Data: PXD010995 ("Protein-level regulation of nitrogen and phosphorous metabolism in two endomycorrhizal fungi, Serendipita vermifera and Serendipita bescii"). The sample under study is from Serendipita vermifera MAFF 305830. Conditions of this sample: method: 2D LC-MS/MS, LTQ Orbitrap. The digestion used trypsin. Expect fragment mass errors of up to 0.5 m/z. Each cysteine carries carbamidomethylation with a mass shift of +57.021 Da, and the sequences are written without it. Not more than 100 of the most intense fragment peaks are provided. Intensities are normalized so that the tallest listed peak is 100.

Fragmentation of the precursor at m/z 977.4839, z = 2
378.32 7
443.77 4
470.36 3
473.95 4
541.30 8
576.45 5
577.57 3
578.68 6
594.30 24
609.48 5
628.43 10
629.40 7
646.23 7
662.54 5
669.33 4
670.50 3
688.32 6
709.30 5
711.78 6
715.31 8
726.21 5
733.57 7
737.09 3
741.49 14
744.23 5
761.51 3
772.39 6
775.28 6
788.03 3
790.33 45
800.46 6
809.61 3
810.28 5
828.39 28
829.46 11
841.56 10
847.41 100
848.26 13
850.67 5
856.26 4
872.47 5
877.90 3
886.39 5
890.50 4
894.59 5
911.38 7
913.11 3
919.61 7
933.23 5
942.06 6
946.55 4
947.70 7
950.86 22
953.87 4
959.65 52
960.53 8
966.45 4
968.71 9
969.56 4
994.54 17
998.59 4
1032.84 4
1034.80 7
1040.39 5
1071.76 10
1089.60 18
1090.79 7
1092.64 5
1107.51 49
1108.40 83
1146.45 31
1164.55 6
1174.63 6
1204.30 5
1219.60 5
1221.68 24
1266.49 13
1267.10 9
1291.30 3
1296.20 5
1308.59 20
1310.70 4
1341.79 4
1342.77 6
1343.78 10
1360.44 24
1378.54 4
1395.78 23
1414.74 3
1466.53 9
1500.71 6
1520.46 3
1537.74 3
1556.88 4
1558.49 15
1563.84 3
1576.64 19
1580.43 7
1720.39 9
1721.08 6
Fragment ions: y4 at 378.32, y6 at 594.30, y8 at 790.33, y9 at 847.41, y10 at 994.54, y11 at 1108.40, y12 at 1221.68, y13 at 1308.59, y14 at 1395.78, y15 at 1466.53, y16 at 1537.74, b7 at 646.23, b11 at 1107.51, b12 at 1164.55, b14 at 1360.44, b16 at 1576.64, y8-H2O at 772.39, y14-NH3 at 1378.54, b6-H2O at 541.30, b7-H2O at 628.43, b8-H2O at 715.31, b9-H2O at 828.39, b11-H2O at 1089.60, b12-H2O at 1146.45, b14-H2O at 1342.77, b14-NH3 at 1343.78, precursor-H2O++ at 968.71, b9-H2O iso1 at 829.46, y9 iso1 at 848.26, b11-H2O iso1 at 1090.79
ID: ALTMAASSINFGPVSEGSSK
Confidence in the match: very strong
Other contenders: none in contention
Mods: none
Chemical formula: C83H136N22O30S
Theoretical neutral mass: 1952.9513 Da
Precursor error: +1.0 ppm
Intensity explained: 59%
Bonds covered: 11 of 19
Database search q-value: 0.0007
Protein's organism: Serendipita vermifera
Neutral mass: 1952.953 Da
Order not fixed by the main ion series: A1-M4, P13-V14, S15-E16, G17-K20